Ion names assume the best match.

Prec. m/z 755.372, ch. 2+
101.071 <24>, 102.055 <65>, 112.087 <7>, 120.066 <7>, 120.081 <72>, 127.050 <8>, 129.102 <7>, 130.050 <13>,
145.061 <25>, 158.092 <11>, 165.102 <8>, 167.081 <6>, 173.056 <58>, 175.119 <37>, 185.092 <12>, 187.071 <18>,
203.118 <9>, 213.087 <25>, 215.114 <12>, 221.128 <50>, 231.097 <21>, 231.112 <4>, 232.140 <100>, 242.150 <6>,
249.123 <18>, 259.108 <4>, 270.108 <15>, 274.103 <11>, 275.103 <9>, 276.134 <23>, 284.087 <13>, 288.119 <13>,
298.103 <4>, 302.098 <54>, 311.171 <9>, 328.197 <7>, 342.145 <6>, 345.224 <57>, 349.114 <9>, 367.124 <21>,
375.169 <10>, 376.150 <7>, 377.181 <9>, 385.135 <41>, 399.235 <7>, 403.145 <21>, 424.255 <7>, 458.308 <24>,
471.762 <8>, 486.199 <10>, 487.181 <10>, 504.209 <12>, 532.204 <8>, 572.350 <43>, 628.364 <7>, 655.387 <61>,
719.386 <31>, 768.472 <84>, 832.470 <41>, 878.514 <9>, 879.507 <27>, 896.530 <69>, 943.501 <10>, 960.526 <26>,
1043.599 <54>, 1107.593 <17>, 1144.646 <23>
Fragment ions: y1 +R 175.119, y2 +G 232.140, y3 +L 345.224, y4 +L 458.308, y5 +N 572.350, y6 +M(ox) 719.386, y7 +L 832.470, y8 +Q 960.526, y9 +F 1107.593, b2 +DG 173.056, b3 +E 302.098, b4 +T 403.145, y1-NH3 158.092, y2-NH3 215.114, y3-NH3 328.197, y6-CH4SO 655.387, y7-CH4SO 768.472, y8-CH4SO 896.530, y8-NH3 943.501, y9-CH4SO 1043.599, y10-CH4SO 1144.646, b3-H2O 284.087, b4-H2O 385.135, b5-H2O 532.204, a2 145.061, a3 274.103, internal GE 187.071, internal ET-H2O 213.087, internal TF-CO 221.128, internal ET 231.097, internal TF-H2O 231.112, internal QL 242.150, internal TF 249.123, internal GET-H2O 270.108, internal FQ 276.134, internal GET 288.119, internal LM(ox)N 375.169, internal TFQ 377.181, imm. Q 101.071, imm. E 102.055, imm. R-NH3 112.087, imm. F 120.081
Candidate: DGETFQLM(ox)NLLGR
Match probability: 0.99
Elemental formula: C64H104N18O22S | Theoretical neutral mass: 1508.7293 Da | Share of listed intensity explained: 85% | Backbone bonds with an ion: 11 of 12 | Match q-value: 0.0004 | Species: Rattus norvegicus | Neutral mass: 1508.729 Da | Order taken from the database: D1-G2

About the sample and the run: Species: Rattus norvegicus. The sample: method: nanoLC-MS/MS, data-dependent acquisition, label-free. The proteins had been digested by trypsin.